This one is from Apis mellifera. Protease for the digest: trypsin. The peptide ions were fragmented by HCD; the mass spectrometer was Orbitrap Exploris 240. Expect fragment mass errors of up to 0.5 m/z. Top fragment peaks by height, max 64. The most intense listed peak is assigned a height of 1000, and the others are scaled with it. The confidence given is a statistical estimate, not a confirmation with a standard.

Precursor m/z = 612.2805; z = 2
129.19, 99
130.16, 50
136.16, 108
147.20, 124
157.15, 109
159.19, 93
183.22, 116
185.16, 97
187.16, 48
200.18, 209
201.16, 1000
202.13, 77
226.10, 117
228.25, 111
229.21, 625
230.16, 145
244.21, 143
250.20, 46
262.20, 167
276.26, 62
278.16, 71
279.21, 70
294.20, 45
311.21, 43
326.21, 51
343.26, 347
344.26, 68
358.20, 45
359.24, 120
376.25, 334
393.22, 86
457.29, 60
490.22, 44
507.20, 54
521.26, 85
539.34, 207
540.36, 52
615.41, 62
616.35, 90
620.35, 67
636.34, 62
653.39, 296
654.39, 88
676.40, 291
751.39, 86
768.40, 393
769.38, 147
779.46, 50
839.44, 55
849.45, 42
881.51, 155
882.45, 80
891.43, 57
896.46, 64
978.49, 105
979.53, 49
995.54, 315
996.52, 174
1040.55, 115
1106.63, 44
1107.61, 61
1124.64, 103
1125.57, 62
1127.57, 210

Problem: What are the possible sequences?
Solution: VENLDNYNDK (0.99)

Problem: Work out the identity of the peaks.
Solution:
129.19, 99 y1-H2O
130.16, 50 ?
136.16, 108 imm. Y
147.20, 124 y1
157.15, 109 ?
159.19, 93 ?
183.22, 116 ?
185.16, 97 ?
187.16, 48 ?
200.18, 209 ?
201.16, 1000 a2
202.13, 77 ?
226.10, 117 ?
228.25, 111 ?
229.21, 625 b2
230.16, 145 ?
244.21, 143 y2-H2O
250.20, 46 ?
262.20, 167 y2
276.26, 62 ?
278.16, 71 ?
279.21, 70 ?
294.20, 45 ?
311.21, 43 ?
326.21, 51 b3-NH3
343.26, 347 b3
344.26, 68 ?
358.20, 45 y3-H2O
359.24, 120 y3-NH3
376.25, 334 y3
393.22, 86 ?
457.29, 60 ?
490.22, 44 ?
507.20, 54 ?
521.26, 85 y4-H2O
539.34, 207 y4
540.36, 52 y4 isotope
615.41, 62 ?
616.35, 90 ?
620.35, 67 ?
636.34, 62 y5-NH3
653.39, 296 y5
654.39, 88 y5 isotope
676.40, 291 ?
751.39, 86 y6-NH3
768.40, 393 y6
769.38, 147 y6 isotope
779.46, 50 ?
839.44, 55 ?
849.45, 42 ?
881.51, 155 y7
882.45, 80 y7 isotope
891.43, 57 ?
896.46, 64 ?
978.49, 105 y8-NH3
979.53, 49 y8-NH3 isotope
995.54, 315 y8
996.52, 174 y8 isotope
1040.55, 115 ?
1106.63, 44 y9-H2O
1107.61, 61 y9-NH3
1124.64, 103 y9
1125.57, 62 y9 isotope
1127.57, 210 ?

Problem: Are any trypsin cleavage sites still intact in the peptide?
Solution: Missed cleavages: none.

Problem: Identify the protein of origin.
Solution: Hexamerin 70b (Hex70b, Q6J4Q1), residues 65 to 74.

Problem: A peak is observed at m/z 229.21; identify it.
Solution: Peak at m/z 229.21, assigned b2: the first 2 residues (VE), charge 1+.